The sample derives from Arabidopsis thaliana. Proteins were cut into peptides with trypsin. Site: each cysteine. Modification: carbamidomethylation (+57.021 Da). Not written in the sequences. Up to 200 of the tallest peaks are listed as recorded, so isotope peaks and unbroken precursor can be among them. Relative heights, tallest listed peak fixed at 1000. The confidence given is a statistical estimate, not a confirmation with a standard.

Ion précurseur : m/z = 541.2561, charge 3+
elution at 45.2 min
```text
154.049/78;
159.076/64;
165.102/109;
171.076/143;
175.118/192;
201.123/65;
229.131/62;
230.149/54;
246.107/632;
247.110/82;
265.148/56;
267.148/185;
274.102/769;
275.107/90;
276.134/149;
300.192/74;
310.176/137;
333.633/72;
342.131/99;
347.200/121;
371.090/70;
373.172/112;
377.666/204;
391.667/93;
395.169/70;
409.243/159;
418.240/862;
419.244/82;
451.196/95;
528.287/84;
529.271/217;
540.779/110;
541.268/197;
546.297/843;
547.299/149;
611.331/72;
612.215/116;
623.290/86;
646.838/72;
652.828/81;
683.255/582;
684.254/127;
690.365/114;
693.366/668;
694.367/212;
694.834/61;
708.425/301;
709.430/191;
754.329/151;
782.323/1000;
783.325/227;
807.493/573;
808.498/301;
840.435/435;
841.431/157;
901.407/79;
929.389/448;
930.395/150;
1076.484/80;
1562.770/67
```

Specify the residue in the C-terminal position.
Arginine (R)

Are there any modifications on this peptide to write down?
No, none.

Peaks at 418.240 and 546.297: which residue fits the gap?
Observed 128.057, residue mass 128.059, matched to glutamine (Q).

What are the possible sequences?
CQHGEAVFFQATAR (confidence 99%)

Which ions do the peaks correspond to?
165.102 → y3-18^2+
175.118 → y1
229.131 → y2-17
276.134 → internal-FQ
342.131 → b6^2+
347.200 → y3
391.667 → b7^2+
395.169 → internal-HGEA
418.240 → y4
419.244 → y4 iso1
528.287 → y5-18
529.271 → y5-17
546.297 → y5
547.299 → y5 iso1
612.215 → b5
683.255 → b6
684.254 → b6 iso1
693.366 → y6
694.367 → y6 iso1
754.329 → a7
782.323 → b7
783.325 → b7 iso1
840.435 → y7
841.431 → y7 iso1
929.389 → b8
930.395 → b8 iso1

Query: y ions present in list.
y1, y3, y4, y5, y6 and y7.

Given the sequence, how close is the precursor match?
m/z (calc) = 541.2562; error = -0.1 ppm.

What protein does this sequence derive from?
DNA-directed RNA polymerases II, IV and V subunit 9B (NRPB9B, Q8L5V0), residues 79 to 92; it is shared, with other genes numbering 1.

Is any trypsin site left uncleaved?
Zero.